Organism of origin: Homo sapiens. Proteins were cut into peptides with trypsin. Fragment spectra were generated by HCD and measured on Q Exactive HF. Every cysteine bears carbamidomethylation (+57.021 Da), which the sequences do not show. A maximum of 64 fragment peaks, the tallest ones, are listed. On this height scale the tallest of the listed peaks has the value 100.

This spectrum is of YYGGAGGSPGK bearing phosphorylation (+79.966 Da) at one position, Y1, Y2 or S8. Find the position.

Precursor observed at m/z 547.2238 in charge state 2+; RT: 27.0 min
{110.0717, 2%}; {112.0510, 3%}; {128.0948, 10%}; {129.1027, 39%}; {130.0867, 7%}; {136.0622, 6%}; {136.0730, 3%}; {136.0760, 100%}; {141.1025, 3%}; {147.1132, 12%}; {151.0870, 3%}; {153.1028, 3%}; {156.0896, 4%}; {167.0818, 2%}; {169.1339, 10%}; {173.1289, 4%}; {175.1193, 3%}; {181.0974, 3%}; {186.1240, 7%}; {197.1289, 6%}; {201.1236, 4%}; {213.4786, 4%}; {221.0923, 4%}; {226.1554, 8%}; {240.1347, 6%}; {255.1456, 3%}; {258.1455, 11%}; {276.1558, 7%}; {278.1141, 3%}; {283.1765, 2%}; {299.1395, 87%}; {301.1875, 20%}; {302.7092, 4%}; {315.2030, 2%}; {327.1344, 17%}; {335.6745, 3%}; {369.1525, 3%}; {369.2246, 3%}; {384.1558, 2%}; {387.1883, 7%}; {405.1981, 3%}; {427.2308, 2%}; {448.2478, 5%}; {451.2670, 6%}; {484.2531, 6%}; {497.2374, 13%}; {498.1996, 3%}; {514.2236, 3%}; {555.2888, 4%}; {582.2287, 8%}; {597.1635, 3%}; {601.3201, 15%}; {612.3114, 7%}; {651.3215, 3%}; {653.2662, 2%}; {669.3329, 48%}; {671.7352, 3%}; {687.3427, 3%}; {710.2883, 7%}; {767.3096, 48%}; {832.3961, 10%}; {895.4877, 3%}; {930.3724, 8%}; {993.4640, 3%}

The modification resides on S8; written in full, YYGGAGGS[Phospho]PGK. b2 at 327.1344, y6 at 582.2287 and y9 at 767.3096 will fit S8 but will not fit Y2. b2 at 327.1344, y6 at 582.2287 and y9 at 767.3096 can be explained by S8 but not by Y1.

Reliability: 99%
Fragment ions:
136.0760,imm. Y
299.1395,a2
669.3329,y9-H3PO4
767.3096,y9
129.1027,y1-H2O
301.1875,y3
327.1344,b2
147.1132,y1
832.3961,y10-H3PO4
582.2287,y6
930.3724,y10
130.0867,y1-NH3
186.1240,y2-H2O
710.2883,y8
612.3114,y8-H3PO4
484.2531,y6-H3PO4
555.2888,y7-H3PO4
221.0923,YG internal
278.1141,YGG internal
283.1765,y3-H2O
653.2662,y7
384.1558,b3
427.2308,y5-H3PO4